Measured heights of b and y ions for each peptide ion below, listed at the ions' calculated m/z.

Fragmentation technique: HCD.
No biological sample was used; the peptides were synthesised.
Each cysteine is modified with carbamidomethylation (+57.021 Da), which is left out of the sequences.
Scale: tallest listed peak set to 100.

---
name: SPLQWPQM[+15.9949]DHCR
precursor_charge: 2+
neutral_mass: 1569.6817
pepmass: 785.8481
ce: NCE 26
mz: [1386.604, 1273.520, 1145.462, 1099.488, 959.382, 742.332, 693.806, 637.264, 612.314, 587.235, 573.234, 480.195, 472.209, 426.235, 335.150, 298.176, 185.092, 175.119]
intensity: [2, 6, 33, 2, 100, 10, 11, 8, 30, 5, 10, 4, 15, 38, 3, 10, 8, 2]
annotation: ["y10", "y9", "y8", "b9", "y7", "y11++", "y10++", "y9++", "b5", "y4", "y8++", "y7++", "y3", "b4", "y2", "b3", "b2", "y1"]

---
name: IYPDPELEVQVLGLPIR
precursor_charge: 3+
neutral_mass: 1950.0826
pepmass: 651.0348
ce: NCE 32
mz: [1283.652, 1236.767, 1184.583, 1123.683, 1056.525, 994.641, 957.456, 895.572, 828.414, 767.514, 731.935, 715.330, 668.445, 555.361, 498.340, 385.256, 277.155, 175.119]
intensity: [2, 4, 6, 5, 5, 7, 12, 20, 5, 30, 5, 5, 56, 100, 11, 29, 19, 13]
annotation: ["b11", "y11", "b10", "y10", "b9", "y9", "b8", "y8", "b7", "y7", "y13++", "b6", "y6", "y5", "y4", "y3", "b2", "y1"]

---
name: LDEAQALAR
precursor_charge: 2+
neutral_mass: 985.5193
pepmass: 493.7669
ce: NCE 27
mz: [873.442, 758.416, 629.373, 628.294, 558.336, 557.257, 437.225, 430.277, 429.198, 379.711, 359.240, 358.161, 315.190, 279.672, 246.156, 229.118, 175.119]
intensity: [75, 100, 70, 4, 69, 4, 3, 55, 12, 3, 23, 24, 1, 2, 25, 76, 10]
annotation: ["y8", "y7", "y6", "b6", "y5", "b5", "y8++", "y4", "b4", "y7++", "y3", "b3", "y6++", "y5++", "y2", "b2", "y1"]

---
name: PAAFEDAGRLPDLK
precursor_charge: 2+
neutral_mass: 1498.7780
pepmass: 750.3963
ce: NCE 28
mz: [1402.733, 1353.680, 1331.695, 1260.658, 1240.596, 1125.569, 1113.590, 1028.516, 984.547, 915.432, 869.520, 798.483, 701.870, 677.344, 666.351, 631.272, 630.833, 620.801, 585.361, 563.288, 557.299, 516.245, 514.762, 472.277, 387.203, 375.224, 260.197, 240.134, 169.097, 147.113]
intensity: [7, 13, 20, 27, 87, 1, 32, 24, 29, 10, 30, 14, 22, 20, 35, 19, 7, 35, 7, 2, 1, 14, 6, 27, 13, 2, 100, 44, 30, 21]
annotation: ["y13", "b13", "y12", "y11", "b12", "b11", "y10", "b10", "y9", "b9", "y8", "y7", "y13++", "b13++", "y12++", "b6", "y11++", "b12++", "y5", "b11++", "y10++", "b5", "b10++", "y4", "b4", "y3", "y2", "b3", "b2", "y1"]

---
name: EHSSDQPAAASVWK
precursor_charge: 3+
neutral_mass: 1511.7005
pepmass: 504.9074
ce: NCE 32
mz: [923.385, 852.348, 829.457, 732.404, 684.258, 661.367, 590.330, 556.200, 519.293, 479.261, 441.173, 432.261, 426.678, 415.232, 391.159, 354.141, 342.633, 333.192, 278.604, 267.109, 147.113]
intensity: [2, 3, 21, 31, 100, 67, 33, 25, 23, 6, 4, 9, 5, 34, 12, 6, 12, 57, 3, 24, 19]
annotation: ["b9", "b8", "y8", "y7", "b6", "y6", "y5", "b5", "y4", "y9++", "b4", "y3", "b8++", "y8++", "b7++", "b3", "b6++", "y2", "b5++", "b2", "y1"]

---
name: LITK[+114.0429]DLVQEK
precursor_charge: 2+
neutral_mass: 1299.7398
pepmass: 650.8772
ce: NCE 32
mz: [1187.663, 1074.579, 1025.599, 973.531, 897.540, 798.472, 731.393, 685.388, 616.366, 594.335, 537.793, 503.282, 487.269, 404.214, 328.223, 276.155, 227.175, 147.113]
intensity: [6, 100, 2, 26, 4, 4, 52, 4, 21, 15, 54, 18, 8, 22, 5, 14, 28, 9]
annotation: ["y9", "y8", "b8", "y7", "b7", "b6", "y6", "b5", "y5", "y9++", "y8++", "y4", "y7++", "y3", "b3", "y2", "b2", "y1"]

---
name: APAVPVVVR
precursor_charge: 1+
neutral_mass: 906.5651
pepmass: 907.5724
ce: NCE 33
mz: [733.461, 634.392, 569.377, 535.324, 436.255, 339.203, 240.134, 175.119, 169.097]
intensity: [25, 38, 69, 54, 25, 68, 65, 100, 17]
annotation: ["b8", "b7", "y5", "b6", "b5", "b4", "b3", "y1", "b2"]

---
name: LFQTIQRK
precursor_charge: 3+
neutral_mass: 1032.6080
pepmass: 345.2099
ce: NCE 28
mz: [773.463, 645.404, 544.357, 490.266, 460.769, 444.259, 431.272, 389.218, 387.235, 323.206, 303.214, 272.682, 261.160, 216.140, 147.113]
intensity: [10, 100, 33, 1, 39, 4, 36, 1, 16, 8, 10, 4, 4, 1, 4]
annotation: ["y6", "y5", "y4", "b4", "y7++", "b7++", "y3", "b3", "y6++", "y5++", "y2", "y4++", "b2", "y3++", "y1"]

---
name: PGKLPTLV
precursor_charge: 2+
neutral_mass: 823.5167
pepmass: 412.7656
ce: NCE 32
mz: [727.471, 707.445, 594.361, 542.355, 493.313, 429.271, 396.261, 354.226, 332.218, 297.684, 283.176, 247.160, 231.170, 155.081, 118.086]
intensity: [27, 18, 58, 7, 9, 39, 100, 17, 12, 58, 62, 7, 47, 12, 46]
annotation: ["y7", "b7", "b6", "y5", "b5", "y4", "b4", "b7++", "y3", "b6++", "b3", "b5++", "y2", "b2", "y1"]

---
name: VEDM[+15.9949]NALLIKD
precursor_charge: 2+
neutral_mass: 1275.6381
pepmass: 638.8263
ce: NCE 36
mz: [1177.577, 1048.534, 933.507, 902.429, 789.345, 786.472, 676.261, 672.429, 605.224, 601.392, 491.181, 488.308, 375.224, 344.145, 262.140, 229.118, 134.045]
intensity: [4, 9, 4, 2, 6, 9, 9, 8, 2, 13, 2, 19, 24, 13, 100, 26, 1]
annotation: ["y10", "y9", "y8", "b8", "b7", "y7", "b6", "y6", "b5", "y5", "b4", "y4", "y3", "b3", "y2", "b2", "y1"]

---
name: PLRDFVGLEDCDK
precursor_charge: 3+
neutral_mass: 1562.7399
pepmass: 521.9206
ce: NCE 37
mz: [1142.584, 1027.557, 935.414, 898.515, 836.345, 785.430, 779.324, 733.851, 728.409, 677.309, 666.240, 629.341, 537.197, 482.272, 422.170, 393.219, 367.245, 315.174, 262.140, 241.640, 211.144, 184.126, 147.113]
intensity: [1, 1, 3, 7, 77, 89, 18, 8, 16, 4, 78, 100, 60, 74, 65, 4, 8, 22, 30, 67, 4, 1, 18]
annotation: ["b10", "b9", "y8", "b8", "y7", "b7", "y6", "y12++", "b6", "y11++", "y5", "b5", "y4", "b4", "y3", "b7++", "b3", "b5++", "y2", "b4++", "b2", "b3++", "y1"]

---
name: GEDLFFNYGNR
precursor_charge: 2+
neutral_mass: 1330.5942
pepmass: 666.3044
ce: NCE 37
mz: [1145.537, 1030.510, 917.426, 770.358, 623.290, 509.247, 415.182, 346.183, 302.098, 289.162, 187.071, 175.119]
intensity: [8, 9, 58, 71, 35, 21, 4, 20, 100, 4, 61, 26]
annotation: ["y9", "y8", "y7", "y6", "y5", "y4", "b4", "y3", "b3", "y2", "b2", "y1"]

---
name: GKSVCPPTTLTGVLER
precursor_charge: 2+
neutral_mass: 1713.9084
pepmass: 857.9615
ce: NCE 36
mz: [1529.799, 1442.767, 1343.699, 1183.668, 1086.615, 989.563, 888.515, 787.467, 674.383, 592.338, 573.336, 543.811, 532.255, 417.246, 372.224, 273.156, 186.124, 175.119]
intensity: [4, 4, 25, 100, 34, 7, 8, 6, 8, 26, 7, 5, 6, 3, 7, 9, 19, 9]
annotation: ["y14", "y13", "y12", "y11", "y10", "y9", "y8", "y7", "y6", "y11++", "y5", "y10++", "b5", "y3", "b4", "b3", "b2", "y1"]